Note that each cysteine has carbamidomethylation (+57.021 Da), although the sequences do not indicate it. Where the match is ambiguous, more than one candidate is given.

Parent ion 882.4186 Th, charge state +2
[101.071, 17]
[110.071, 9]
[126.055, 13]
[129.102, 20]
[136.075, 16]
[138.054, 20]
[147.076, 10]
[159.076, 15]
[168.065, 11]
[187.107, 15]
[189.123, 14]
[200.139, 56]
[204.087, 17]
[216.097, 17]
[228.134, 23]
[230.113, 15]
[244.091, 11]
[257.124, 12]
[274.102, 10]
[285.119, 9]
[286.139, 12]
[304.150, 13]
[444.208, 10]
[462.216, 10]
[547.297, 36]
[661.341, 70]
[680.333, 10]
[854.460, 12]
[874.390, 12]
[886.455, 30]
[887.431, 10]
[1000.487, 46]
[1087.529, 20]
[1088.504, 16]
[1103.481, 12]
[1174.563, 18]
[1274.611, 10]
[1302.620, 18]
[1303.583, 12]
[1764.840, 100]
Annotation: {"189.123": "y2", "304.150": "y3", "462.216": "y5", "1103.481": "y11", "228.134": "b2", "547.297": "b4", "661.341": "b5", "886.455": "b7", "1000.487": "b8", "1087.529": "b9", "1174.563": "b10", "1302.620": "b11", "286.139": "y3-18", "444.208": "y5-18", "200.139": "a2", "159.076": "int. SA", "216.097": "int. SQ", "244.091": "int. ADG", "274.102": "int. SAD", "101.071": "imm Q", "136.075": "imm Y"}
Likeliest peptide: NIYRNPQNSSQSADGL - 99%
PTMs: none; Elemental formula: C72H114N24O28; Precursor error: -0.4 ppm; Bond coverage: 10 of 15; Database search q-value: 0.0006; Taxon: Mus musculus; Measured neutral mass: 1762.823 Da

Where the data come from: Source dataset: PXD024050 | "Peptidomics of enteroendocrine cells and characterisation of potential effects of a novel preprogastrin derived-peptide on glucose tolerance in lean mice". Sample organism: Mus musculus. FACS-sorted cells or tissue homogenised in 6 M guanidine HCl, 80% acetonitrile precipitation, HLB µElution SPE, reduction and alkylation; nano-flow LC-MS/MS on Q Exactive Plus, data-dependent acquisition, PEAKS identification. Proteolytic digestion was not part of the sample preparation.